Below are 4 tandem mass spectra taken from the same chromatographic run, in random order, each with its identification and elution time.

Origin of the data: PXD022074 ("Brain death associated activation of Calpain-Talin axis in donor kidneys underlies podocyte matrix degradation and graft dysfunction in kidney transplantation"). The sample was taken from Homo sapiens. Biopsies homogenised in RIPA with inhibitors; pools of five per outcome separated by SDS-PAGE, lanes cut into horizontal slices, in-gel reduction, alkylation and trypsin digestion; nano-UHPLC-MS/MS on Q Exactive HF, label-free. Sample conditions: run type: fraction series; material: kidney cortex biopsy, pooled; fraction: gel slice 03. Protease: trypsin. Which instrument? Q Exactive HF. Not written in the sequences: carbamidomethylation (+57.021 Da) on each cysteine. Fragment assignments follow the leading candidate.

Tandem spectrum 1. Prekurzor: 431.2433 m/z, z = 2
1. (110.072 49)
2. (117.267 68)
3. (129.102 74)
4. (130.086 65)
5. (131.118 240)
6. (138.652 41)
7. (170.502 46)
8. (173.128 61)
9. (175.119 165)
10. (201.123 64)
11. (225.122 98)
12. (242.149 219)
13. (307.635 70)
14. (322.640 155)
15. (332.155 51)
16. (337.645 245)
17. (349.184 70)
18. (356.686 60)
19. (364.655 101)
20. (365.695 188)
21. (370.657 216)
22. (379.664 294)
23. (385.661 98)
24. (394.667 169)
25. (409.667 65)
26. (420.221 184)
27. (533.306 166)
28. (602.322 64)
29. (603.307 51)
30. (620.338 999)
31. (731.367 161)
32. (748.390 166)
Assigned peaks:
* 175.12 = y1+ +R
* 349.18 = y3+ +SS
* 420.22 = y4+ +A
* 533.31 = y5+ +L
* 620.34 = y6+ +S
* 748.39 = y7+ +Q
* 242.15 = b2+ +IQ
* 332.16 = y3-NH3+
* 602.32 = y6-H2O+
* 603.31 = y6-NH3+
* 731.37 = y7-NH3+
* 365.70 = y7-H2O++
* 225.12 = b2-NH3+
* 173.13 = internal SL-CO
* 201.12 = internal SL
Assignment: IQSLASSR
Certainty: secure, 99%
RT (min): 25.0

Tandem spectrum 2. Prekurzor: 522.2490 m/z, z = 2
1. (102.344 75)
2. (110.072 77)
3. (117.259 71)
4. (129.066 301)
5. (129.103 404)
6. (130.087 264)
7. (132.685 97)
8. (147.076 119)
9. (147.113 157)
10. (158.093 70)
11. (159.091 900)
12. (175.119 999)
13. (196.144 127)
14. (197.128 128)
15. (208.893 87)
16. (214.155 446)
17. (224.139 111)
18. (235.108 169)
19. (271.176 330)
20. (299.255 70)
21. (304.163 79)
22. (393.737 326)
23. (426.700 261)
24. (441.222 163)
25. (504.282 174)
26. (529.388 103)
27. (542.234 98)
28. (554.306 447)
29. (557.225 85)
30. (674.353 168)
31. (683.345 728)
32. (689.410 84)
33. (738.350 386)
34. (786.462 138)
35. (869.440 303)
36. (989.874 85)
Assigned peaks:
* 175.12 = y1+ +R
* 304.16 = y2+ +E
* 441.22 = y3+ +H
* 554.31 = y4+ +I
* 683.35 = y5+ +E
* 869.44 = y6+ +W
* 158.09 = y1-NH3+
* 426.70 = y6-NH3++
* 147.08 = a2+
* 110.07 = Imm-H
* 159.09 = Imm-W
Assignment: SSWEIHER
Certainty: secure, 99%
RT (min): 29.0

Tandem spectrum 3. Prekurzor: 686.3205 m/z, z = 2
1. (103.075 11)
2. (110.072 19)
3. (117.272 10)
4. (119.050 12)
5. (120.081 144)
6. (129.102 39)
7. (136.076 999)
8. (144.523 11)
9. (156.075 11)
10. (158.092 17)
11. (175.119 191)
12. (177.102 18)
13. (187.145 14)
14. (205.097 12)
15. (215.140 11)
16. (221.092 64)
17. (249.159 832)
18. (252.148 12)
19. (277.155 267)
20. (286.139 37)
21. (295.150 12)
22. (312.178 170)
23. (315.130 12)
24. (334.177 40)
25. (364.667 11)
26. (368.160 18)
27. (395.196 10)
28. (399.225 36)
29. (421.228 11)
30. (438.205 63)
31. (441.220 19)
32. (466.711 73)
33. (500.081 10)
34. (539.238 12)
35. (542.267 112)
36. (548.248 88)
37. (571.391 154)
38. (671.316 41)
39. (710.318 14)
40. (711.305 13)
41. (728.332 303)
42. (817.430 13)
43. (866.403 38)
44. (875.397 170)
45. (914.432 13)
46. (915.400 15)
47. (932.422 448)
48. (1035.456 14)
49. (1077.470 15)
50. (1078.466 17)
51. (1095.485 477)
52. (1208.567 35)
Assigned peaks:
* 175.12 = y1+ +R
* 312.18 = y2+ +H
* 441.22 = y3+ +E
* 542.27 = y4+ +T
* 671.32 = y5+ +E
* 728.33 = y6+ +G
* 364.67 = y6++
* 875.40 = y7+ +F
* 438.21 = y7++
* 932.42 = y8+ +G
* 466.71 = y8++
* 1095.49 = y9+ +Y
* 548.25 = y9++
* 1208.57 = y10+ +L
* 277.16 = b2+ +YL
* 158.09 = y1-NH3+
* 295.15 = y2-NH3+
* 710.32 = y6-H2O+
* 711.31 = y6-NH3+
* 915.40 = y8-NH3+
* 1077.47 = y9-H2O+
* 1078.47 = y9-NH3+
* 539.24 = y9-H2O++
* 249.16 = a2+
* 177.10 = internal GF-CO
* 205.10 = internal GF
* 221.09 = internal YG
* 334.18 = internal LYG
* 368.16 = internal YGF
* 110.07 = Imm-H
* 120.08 = Imm-F
* 136.08 = Imm-Y
Assignment: YLYGFGETEHR
Certainty: secure, 99%
RT (min): 40.5

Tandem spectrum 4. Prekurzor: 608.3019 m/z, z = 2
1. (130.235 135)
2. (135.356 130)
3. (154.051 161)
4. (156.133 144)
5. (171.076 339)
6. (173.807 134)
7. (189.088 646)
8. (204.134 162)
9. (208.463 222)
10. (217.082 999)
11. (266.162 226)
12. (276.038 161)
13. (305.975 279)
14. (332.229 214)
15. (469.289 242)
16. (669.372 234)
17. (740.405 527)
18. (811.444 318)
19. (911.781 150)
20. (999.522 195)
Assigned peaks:
* 204.13 = y2+ +GK
* 332.23 = y3+ +K
* 469.29 = y4+ +H
* 669.37 = y6+ +AE
* 740.41 = y7+ +A
* 811.44 = y8+ +A
* 999.52 = y10+ +ST
* 217.08 = b2+ +SE
* 189.09 = a2+
* 266.16 = internal HK
Assignment: SESTAAAEHKGK
Certainty: secure, 99%
RT (min): 17.3